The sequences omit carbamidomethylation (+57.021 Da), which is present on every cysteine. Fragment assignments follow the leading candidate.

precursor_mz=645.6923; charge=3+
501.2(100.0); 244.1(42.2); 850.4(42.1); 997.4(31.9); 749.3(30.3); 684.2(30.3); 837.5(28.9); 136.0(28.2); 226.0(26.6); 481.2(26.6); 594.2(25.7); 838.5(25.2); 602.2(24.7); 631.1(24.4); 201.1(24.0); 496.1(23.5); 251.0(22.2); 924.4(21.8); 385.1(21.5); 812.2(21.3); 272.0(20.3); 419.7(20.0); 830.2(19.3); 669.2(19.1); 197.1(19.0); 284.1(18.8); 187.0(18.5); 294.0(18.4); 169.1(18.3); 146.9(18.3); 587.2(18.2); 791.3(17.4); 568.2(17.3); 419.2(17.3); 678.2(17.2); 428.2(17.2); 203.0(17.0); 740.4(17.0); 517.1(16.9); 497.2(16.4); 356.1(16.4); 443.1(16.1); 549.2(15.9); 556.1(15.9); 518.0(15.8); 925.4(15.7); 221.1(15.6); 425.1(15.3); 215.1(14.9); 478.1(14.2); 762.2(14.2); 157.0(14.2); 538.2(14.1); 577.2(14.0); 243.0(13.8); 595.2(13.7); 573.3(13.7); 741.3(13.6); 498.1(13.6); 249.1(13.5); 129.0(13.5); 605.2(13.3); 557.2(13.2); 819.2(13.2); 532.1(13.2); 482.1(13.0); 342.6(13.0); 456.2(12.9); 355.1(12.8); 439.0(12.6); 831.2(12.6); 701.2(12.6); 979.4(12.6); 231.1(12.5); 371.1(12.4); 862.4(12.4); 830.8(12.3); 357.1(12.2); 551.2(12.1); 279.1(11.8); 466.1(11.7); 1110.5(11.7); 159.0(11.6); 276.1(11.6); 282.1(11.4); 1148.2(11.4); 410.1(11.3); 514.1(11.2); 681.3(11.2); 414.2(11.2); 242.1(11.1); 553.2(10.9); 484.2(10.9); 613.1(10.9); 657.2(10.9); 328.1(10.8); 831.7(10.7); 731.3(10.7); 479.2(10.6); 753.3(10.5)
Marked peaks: 244.1 [y2], 357.1 [y3], 428.2 [y4], 740.4 [y7], 837.5 [y8], 924.4 [y9], 243.0 [b2], 443.1 [b4], 514.1 [b5], 684.2 [b7], 129.0 [y1-H2O], 538.2 [y5-H2O], 425.1 [b4-H2O], 496.1 [b5-H2O], 215.1 [a2], 925.4 [y9 13C]
Possible identities:
1. ELAEAIGMPVSPALQAIPK, 0.99
Modified residues: none | Calculated mass: 1934.0547 Da | Mass error: +0.2 ppm | Species: Trichodesmium erythraeum | Order taken from the database: E1-L2, A3-E4, I6-G7, M8-V10, A13-Q15, P18-K19

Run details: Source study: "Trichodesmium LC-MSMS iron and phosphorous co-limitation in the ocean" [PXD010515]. organism=Trichodesmium erythraeum IMS101. Trichodesmium erythraeum IMS101 was grown under replete, iron-limited, phosphorus-limited and Fe/P co-limited conditions. Cell lines had been selected under 380 or 750 ppm CO2 for about 7 years. The study compares label-free proteomes across nutrient and CO2 treatments with three biological replicates each. Conditions of this sample: strain: IMS101. The peptides result from digestion with trypsin. Instrument = Orbitrap Fusion. Expect fragment mass errors of up to 0.5 m/z.